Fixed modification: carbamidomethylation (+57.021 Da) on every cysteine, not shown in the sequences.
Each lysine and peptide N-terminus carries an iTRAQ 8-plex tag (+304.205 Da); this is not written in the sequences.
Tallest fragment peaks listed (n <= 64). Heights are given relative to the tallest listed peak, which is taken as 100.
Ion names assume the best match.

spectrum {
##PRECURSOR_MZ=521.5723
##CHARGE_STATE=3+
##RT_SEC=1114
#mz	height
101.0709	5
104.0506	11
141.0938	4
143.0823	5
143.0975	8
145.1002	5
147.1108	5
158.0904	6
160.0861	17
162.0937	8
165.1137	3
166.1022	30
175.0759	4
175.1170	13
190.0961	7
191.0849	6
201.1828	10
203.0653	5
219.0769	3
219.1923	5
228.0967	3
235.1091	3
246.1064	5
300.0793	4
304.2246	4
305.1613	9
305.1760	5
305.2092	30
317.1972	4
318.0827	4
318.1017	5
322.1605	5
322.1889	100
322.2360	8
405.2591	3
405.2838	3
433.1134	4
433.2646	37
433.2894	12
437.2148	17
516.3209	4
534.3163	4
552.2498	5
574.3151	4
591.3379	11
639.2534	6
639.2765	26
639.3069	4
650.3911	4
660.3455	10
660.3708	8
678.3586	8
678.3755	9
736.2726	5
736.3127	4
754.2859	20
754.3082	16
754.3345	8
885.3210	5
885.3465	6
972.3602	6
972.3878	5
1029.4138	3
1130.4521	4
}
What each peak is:
mz,ion
175.1170,y1 +R
322.1889,y2 +F
437.2148,y3 +D
552.2498,y4 +D
639.2765,y5 +S
754.3082,y6 +D
885.3465,y7 +M
972.3602,y8 +S
1029.4138,y9 +G
1130.4521,y10 +T
433.2646,b1 +Q
534.3163,b2 +T
591.3379,b3 +G
678.3755,b4 +S
158.0904,y1-NH3
305.1613,y2-NH3
574.3151,b3-NH3
660.3708,b4-H2O
405.2838,a1
203.0653,int DS
101.0709,Imm-Q
104.0506,Imm-M
Top candidate: QTGSMDSDDFR
Estimated confidence: 0.99
Also possible: nothing close
Error: -2.2 ppm
Explained intensity: 50%
Backbone bonds with an ion: 10 of 10
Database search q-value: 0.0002
From protein: Actinin alpha 4 (ACTN4, A0ABI8A962)
Residues: 921-931
Taxon: Felis catus
Neutral mass: 1561.695 Da
Order not shown by the fragments: none

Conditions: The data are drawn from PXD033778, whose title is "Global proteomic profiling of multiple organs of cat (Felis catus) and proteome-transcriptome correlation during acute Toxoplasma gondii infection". The sample was prepared from Felis catus. The sample: time: 7 days post-infection. Digestion was done with trypsin. Measurements were performed with TripleTOF 5600 as the instrument.